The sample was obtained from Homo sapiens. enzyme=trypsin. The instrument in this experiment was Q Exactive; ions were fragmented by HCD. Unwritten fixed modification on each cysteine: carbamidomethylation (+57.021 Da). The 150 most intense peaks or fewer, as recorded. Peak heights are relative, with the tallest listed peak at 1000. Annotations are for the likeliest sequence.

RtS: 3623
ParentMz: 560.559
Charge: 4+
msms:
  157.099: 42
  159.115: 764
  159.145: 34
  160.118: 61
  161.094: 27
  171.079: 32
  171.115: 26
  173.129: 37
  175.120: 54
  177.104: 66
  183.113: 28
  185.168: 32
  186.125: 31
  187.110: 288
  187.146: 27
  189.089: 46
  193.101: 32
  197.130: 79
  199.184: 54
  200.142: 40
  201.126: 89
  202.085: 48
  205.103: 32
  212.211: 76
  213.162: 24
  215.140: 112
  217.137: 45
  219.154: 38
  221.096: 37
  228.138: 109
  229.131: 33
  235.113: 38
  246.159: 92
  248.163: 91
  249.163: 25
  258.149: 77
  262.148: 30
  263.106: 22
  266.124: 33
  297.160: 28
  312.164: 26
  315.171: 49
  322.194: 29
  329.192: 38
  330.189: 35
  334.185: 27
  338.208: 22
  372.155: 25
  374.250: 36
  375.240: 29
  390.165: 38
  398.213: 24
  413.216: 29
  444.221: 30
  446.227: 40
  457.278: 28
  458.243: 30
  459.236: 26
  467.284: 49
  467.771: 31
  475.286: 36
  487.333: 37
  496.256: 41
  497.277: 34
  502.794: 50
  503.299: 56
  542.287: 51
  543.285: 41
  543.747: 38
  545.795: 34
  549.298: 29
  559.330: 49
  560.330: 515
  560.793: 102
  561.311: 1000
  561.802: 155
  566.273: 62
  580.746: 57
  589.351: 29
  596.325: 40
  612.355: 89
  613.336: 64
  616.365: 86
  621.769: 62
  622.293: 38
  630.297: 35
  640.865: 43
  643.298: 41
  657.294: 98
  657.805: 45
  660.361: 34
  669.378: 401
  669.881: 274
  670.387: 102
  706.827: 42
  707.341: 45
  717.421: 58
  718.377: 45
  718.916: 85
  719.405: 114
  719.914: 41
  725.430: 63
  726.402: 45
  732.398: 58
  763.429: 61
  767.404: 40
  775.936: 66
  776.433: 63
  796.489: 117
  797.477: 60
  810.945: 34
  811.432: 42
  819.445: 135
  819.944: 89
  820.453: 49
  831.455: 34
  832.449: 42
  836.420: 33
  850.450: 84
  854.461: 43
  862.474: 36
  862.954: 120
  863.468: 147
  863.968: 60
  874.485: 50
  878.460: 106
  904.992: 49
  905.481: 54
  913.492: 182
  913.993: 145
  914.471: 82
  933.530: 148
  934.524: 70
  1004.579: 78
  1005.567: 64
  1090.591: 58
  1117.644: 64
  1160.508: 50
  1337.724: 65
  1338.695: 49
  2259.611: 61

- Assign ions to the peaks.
  - internal-GV, 157.099
- a2, 159.115
- a2 13C, 160.118
- internal-TS-CO, 161.094
- internal-TS-H2O, 171.079
- internal-VA, 171.115
- internal-VT-CO, 173.129
- b2, 187.110
- internal-TS, 189.089
- internal-GY-CO, 193.101
- internal-QV-CO, 200.142
- internal-VT, 201.126
- internal-SN, 202.085
- internal-GY, 221.096
- internal-QV, 228.138
- y2, 248.163
- b3, 258.149
- b4-H2O, 297.160
- b4, 315.171
- internal-LAH, 322.194
- internal-TSSN, 390.165
- y4-H2O, 457.278
- y4, 475.286
- b6-H2O, 497.277
- y9^2, 502.794
- y9^2 13C, 503.299
- y5, 612.355
- y11^2, 640.865
- y12-H2O^2, 660.361
- y12^2, 669.378
- y12^2 13C, 669.881
- y12^2 13C2, 670.387
- y13^2, 718.916
- y6, 725.430
- y14-NH3^2, 767.404
- y14^2, 775.936
- y14^2 13C, 776.433
- y7, 796.489
- y15-NH3^2, 810.945
- y15^2, 819.445
- y15^2 13C, 819.944
- y15^2 13C2, 820.453
- y16-NH3^2, 854.461
- y16^2, 862.954
- y17-NH3^2, 904.992
- y17^2, 913.492
- y17^2 13C, 913.993
- y8, 933.530
- y9, 1004.579
- y10, 1117.644
- y12, 1337.724

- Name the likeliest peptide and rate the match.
  SVAGVTSSNVGYLAHAIHQVTK [almost certain, 99%]

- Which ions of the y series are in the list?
  y2, y4, y5, y6, y7, y8, y9, y10, y11, y12, y13, y14, y15, y16 and y17.